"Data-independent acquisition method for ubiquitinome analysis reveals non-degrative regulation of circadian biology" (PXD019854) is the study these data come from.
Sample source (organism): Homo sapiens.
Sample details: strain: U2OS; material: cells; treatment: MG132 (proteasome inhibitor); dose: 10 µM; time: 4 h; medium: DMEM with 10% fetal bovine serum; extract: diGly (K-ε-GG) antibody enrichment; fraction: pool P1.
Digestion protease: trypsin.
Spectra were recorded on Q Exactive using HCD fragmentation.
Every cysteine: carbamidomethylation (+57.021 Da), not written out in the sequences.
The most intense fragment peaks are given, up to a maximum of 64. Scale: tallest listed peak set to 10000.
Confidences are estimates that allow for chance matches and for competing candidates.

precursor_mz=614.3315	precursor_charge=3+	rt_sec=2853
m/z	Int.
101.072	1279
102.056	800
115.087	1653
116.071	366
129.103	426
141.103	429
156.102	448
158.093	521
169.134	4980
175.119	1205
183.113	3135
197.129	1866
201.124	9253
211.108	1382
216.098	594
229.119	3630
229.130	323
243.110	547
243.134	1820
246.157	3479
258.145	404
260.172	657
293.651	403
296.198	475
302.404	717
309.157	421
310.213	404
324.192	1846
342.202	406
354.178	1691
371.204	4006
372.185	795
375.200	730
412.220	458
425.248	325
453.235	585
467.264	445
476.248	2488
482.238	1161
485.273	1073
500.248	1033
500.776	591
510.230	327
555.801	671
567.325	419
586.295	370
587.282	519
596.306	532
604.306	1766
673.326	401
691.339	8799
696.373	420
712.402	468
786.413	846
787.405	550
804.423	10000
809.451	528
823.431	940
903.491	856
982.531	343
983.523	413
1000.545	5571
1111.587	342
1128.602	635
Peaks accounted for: 804.423 y7, 201.124 a2, 691.339 y6, 1000.545 y9, 169.134 int(PV-CO), 371.204 int(K[+114.0429]Q), 229.119 b2, 246.157 y2, 476.248 y4, 197.129 int(PV), 324.192 b3-H2O, 243.134 int(LE), 604.306 y5, 211.108 b2-H2O, 101.072 Imm-Q, 175.119 y1, 482.238 int(EK[+114.0429]Q-H2O), 485.273 int(LEK[+114.0429]), 500.248 int(EK[+114.0429]Q), 823.431 b6-H2O, 903.491 y8, 786.413 y7-H2O, 102.056 a1, 375.200 y3, 555.801 y10-H2O++, 1128.602 y10, 216.098 int(SQ), 500.776 y9++, 453.235 b4-H2O, 158.093 y1-NH3, 587.282 y5-NH3, 412.220 b6-H2O++, 467.264 int(LEK[+114.0429]-H2O), 567.325 int(K[+114.0429]QPV), 983.523 y9-NH3, 342.202 b3, 310.213 int(PVL), 293.651 y5-H2O++, 673.326 y6-H2O, 586.295 y5-H2O, 982.531 y9-H2O, 1111.587 y10-NH3, 229.130 y2-NH3
Match: EVLEK[+114.0429]QPVLSQTEAR
Estimated probability: 99%
Modifications: a diglycine remnant of ubiquitin on K5; Precursor mass error: +2.0 ppm; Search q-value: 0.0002; Protein match: Proteasome subunit beta type-4 (PSMB4, P28070); Protein positions: 197-211; Organism: Homo sapiens; Measured neutral mass: 1839.973 Da; Order not shown by the fragments: E1-V2, E4-K5